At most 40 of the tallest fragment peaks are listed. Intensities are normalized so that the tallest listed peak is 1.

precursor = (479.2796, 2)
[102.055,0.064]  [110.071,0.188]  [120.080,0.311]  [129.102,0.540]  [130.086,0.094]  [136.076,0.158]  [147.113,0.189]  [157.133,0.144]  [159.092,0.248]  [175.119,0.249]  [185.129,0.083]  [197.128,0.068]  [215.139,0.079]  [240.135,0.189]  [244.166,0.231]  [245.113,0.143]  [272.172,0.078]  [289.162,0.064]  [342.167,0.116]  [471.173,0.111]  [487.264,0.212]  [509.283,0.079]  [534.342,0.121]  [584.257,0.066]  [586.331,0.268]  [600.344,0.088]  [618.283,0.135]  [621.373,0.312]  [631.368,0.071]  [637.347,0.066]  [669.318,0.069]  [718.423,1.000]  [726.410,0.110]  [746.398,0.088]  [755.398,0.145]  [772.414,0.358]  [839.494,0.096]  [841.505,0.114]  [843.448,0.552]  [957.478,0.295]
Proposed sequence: (-17.03)-QKPSLFVR
Estimated probability: 99%
Molecular formula: C45H72N12O11
Monoisotopic mass: 956.5444 Da
Bond coverage: 4 of 7
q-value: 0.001
Protein: Kinesin motor domain-containing protein (g.34699, A0A1B6G7M4)
Neutral mass: 956.545 Da
Order not shown by the fragments: Q1-K2, L5-V7
Peak assignments:
[102.055,0.064] [?]  [110.071,0.188] [?]  [120.080,0.311] [imm F]  [129.102,0.540] [?]  [130.086,0.094] [?]  [136.076,0.158] [?]  [147.113,0.189] [?]  [157.133,0.144] [?]  [159.092,0.248] [?]  [175.119,0.249] [y1]  [185.129,0.083] [?]  [197.128,0.068] [?]  [215.139,0.079] [?]  [240.135,0.189] [b2]  [244.166,0.231] [?]  [245.113,0.143] [?]  [272.172,0.078] [?]  [289.162,0.064] [?]  [342.167,0.116] [?]  [471.173,0.111] [?]  [487.264,0.212] [?]  [509.283,0.079] [?]  [534.342,0.121] [y4]  [584.257,0.066] [?]  [586.331,0.268] [?]  [600.344,0.088] [?]  [618.283,0.135] [?]  [621.373,0.312] [y5]  [631.368,0.071] [?]  [637.347,0.066] [?]  [669.318,0.069] [?]  [718.423,1.000] [y6]  [726.410,0.110] [?]  [746.398,0.088] [?]  [755.398,0.145] [?]  [772.414,0.358] [?]  [839.494,0.096] [?]  [841.505,0.114] [?]  [843.448,0.552] [?]  [957.478,0.295] [?]

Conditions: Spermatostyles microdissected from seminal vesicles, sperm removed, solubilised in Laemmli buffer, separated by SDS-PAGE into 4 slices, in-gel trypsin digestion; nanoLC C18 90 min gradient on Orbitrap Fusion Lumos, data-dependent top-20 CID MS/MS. The sample: organism: Cuerna striata; material: spermatostyles (pooled from several males); extract: SDS-PAGE gel slice, in-gel tryptic digest; fraction: gel slice 3. The enzyme used for digestion was trypsin. Note that the instrument was Orbitrap Fusion Lumos.